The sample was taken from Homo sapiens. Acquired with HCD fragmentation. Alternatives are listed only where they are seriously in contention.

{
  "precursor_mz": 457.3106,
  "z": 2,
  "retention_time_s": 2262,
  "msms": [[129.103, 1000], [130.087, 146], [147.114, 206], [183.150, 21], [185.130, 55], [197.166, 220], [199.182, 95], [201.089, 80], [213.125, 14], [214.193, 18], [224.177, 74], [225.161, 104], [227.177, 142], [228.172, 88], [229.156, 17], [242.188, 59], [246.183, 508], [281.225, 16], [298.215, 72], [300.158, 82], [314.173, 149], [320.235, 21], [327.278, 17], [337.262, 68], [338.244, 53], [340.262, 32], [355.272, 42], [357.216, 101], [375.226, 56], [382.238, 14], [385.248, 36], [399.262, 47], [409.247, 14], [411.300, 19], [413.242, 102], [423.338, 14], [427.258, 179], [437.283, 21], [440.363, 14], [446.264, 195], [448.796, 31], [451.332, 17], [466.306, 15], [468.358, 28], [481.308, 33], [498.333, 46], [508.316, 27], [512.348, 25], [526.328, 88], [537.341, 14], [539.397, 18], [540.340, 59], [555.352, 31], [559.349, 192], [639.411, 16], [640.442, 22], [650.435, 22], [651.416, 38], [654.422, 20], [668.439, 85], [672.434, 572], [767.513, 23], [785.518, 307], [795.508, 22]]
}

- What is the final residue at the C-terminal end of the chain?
  Lysine (K).

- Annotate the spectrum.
  129.103 y1-H2O; 672.434 y6; 246.183 y2; 785.518 y7; 147.114 y1; 446.264 y4; 559.349 y5; 427.258 LIAE internal; 314.173 IAE internal; 130.087 y1-NH3; 227.177 LL internal; 225.161 b2-NH3; 413.242 IAEV internal; 357.216 y3-H2O; 199.182 LL-CO internal; 228.172 y2-H2O; 668.439 b6; 300.158 AEV internal; 201.089 AE internal; 224.177 b2-H2O; 298.215 LIA internal; 337.262 b3-H2O; 242.188 b2; 375.226 y3; 185.130 IA internal; 338.244 b3-NH3; 355.272 b3; 651.416 b6-NH3; 340.262 LLI internal; 448.796 prec-NH3++; 468.358 b4; 767.513 b7; 640.442 a6; 654.422 y6-H2O; 411.300 LLIA internal; 214.193 a2; 539.397 b5; 229.156 y2-NH3; 327.278 a3; 451.332 b4-NH3; 440.363 a4

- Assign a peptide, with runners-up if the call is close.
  {"KLLIAEVK": "very high, 99%"}

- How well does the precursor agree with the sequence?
  Error +6.4 ppm vs. calculated m/z 457.3077.

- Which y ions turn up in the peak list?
  y1, y2, y3, y4, y5, y6 and y7.

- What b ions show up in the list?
  b2, b3, b4, b5, b6 and b7.

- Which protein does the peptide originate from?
  Arf-GAP with SH3 domain, ANK repeat and PH domain-containing protein 3 (ASAP3, Q8TDY4), residues 426 to 433.